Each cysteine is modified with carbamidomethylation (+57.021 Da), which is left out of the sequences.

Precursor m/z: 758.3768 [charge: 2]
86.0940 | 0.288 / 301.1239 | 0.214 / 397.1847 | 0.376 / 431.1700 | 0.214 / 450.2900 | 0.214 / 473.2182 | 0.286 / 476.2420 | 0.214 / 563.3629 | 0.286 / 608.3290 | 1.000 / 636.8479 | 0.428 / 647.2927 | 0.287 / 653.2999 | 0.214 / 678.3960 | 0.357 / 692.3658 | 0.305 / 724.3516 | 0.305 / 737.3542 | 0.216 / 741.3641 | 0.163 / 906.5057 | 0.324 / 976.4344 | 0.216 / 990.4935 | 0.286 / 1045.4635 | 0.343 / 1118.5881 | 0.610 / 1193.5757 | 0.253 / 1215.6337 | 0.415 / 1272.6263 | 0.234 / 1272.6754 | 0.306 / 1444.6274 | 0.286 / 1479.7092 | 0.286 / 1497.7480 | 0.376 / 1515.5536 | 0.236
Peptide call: DQGPPDLDDIFRK [near certain, 99%]
PTMs: none
Chemical formula: C66H102N18O23
Monoisotopic mass: 1514.7365 Da
Backbone bonds with an ion: 7 of 12
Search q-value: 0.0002
Protein match: Protein HflK (hflK, P0ABC8)
Residues: 35-47
Neutral mass: 1514.739 Da
Assigned peaks: [(450.2900, "y3"), (563.3629, "y4"), (678.3960, "y5"), (906.5057, "y7"), (1118.5881, "y9"), (1215.6337, "y10"), (608.3290, "y10 2+"), (1272.6754, "y11"), (86.0940, "L/I immonium")]

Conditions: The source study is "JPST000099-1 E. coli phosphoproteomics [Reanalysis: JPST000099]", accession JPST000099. The material is from Escherichia coli. Experimental condition: extract: phosphopeptide enrichment. Peptides were produced with trypsin as the protease. Instrument | TripleTOF 5600.